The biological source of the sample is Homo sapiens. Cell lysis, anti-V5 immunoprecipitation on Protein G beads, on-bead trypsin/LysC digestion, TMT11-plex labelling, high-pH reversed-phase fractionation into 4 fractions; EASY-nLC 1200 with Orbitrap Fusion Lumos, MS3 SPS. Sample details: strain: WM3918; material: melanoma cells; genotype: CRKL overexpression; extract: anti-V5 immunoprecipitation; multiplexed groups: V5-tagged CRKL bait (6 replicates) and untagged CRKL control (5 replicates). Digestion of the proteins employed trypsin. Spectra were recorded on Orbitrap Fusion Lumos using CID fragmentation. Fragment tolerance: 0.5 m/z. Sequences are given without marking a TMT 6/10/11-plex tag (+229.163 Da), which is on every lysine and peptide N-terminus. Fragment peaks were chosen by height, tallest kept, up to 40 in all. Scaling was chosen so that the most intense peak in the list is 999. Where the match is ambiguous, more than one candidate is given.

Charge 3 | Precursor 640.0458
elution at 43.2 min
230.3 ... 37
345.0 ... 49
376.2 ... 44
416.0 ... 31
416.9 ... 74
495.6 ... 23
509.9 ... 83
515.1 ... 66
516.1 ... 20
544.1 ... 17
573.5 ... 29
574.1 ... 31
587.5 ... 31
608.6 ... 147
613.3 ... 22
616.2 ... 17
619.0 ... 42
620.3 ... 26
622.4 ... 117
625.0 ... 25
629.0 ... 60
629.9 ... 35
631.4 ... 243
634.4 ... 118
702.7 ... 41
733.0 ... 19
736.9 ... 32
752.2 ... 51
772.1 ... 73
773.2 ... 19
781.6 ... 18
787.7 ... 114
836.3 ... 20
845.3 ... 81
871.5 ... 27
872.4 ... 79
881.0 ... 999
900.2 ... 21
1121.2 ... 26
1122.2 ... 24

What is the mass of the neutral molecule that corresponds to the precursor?
A neutral mass of 1917.116 Da follows from (m/z − 1.00728) × 3.

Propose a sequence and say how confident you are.
DAVEQQGEVKK - 99%

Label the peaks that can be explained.
345.0 b1, 376.2 y1, 416.0 b2, 416.9 y3^2+, 509.9 y5^2+, 515.1 b3, 516.1 b3 iso1, 787.7 y10^2+, 900.2 b6

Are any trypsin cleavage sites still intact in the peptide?
The count is 1, after K10.